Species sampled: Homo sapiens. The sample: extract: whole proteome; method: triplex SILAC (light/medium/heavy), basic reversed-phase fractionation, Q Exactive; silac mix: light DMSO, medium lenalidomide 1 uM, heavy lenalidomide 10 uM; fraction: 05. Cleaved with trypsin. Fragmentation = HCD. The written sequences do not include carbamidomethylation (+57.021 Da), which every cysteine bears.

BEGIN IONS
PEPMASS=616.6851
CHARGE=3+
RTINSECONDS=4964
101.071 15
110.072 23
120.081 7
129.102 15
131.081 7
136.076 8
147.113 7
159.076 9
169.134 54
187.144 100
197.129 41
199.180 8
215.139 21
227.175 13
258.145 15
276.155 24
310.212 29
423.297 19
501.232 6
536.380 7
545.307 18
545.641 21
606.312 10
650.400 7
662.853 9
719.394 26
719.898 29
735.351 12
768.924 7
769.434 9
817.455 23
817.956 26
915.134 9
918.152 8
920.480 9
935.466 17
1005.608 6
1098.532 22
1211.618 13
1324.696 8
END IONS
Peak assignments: 147.113 -> y1; 276.155 -> y2; 735.351 -> y6; 935.466 -> y8; 1098.532 -> y9; 1211.618 -> y10; 606.312 -> y10++; 1324.696 -> y11; 662.853 -> y11++; 719.394 -> y12++; 768.924 -> y13++; 817.455 -> y14++; 545.307 -> y14+++; 215.139 -> b2; 129.102 -> y1-H2O; 258.145 -> y2-H2O; 197.129 -> b2-H2O; 187.144 -> a2; 199.180 -> internal LL-CO; 227.175 -> internal LL; 310.212 -> internal LPV; 423.297 -> internal LPVL; 536.380 -> internal PVLLL; 136.076 -> imm. Y; 545.641 -> y14+++ M+1; 719.898 -> y12++ M+1; 817.956 -> y14++ M+1
Candidates, best first: {"TLPVLLLYSIKESDEK": 0.99}
PTMs: none; Formula: C85H142N18O27; Share of listed intensity explained: 76%; Protein match: Dual E2 ubiquitin-conjugating enzyme/E3 ubiquitin-protein ligase BIRC6 (BIRC6, Q9NR09); Species: Homo sapiens